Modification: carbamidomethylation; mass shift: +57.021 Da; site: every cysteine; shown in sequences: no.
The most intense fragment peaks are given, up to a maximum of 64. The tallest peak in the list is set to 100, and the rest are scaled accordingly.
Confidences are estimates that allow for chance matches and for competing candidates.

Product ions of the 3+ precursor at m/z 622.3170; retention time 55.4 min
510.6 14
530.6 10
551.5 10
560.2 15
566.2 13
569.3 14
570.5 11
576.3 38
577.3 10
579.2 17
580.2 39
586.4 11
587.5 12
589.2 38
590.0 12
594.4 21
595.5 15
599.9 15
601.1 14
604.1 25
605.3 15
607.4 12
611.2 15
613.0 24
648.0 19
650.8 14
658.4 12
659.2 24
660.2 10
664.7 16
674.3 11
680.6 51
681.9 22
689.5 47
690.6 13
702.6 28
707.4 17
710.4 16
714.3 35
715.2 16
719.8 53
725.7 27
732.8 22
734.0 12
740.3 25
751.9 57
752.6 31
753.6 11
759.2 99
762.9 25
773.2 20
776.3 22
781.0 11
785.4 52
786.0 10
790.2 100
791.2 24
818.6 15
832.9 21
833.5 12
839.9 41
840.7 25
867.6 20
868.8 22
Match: SNILGTEFQSVLQCIR
Probability correct: 90%
Runners-up: none
Calculated monoisotopic mass: 1863.9513 Da | Precursor mass error: -11.8 ppm | Share of listed intensity explained: 14% | Taxon: Bacillus subtilis | Order not fixed by the main ion series: S1-L4, G5-T6, E7-V11, Q13-R16
Marked peaks:
576.3: y(4)+
577.3: y(4)+ 13C
586.4: b(6)+
589.2: b(11)++
689.5: y(5)+
690.6: y(5)+ 13C
719.8: y(12)++

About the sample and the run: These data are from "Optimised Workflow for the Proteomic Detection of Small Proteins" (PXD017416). The sample derives from Bacillus subtilis subsp. subtilis str. 168. Conditions of this sample: strain: 168 trp+; material: cells (intracellular proteins); extract: Arg-C digest; method: LTQ Orbitrap Elite, CID. Note that fragmentation was by CID. Fragment masses are of low resolution, good to about 0.5 m/z.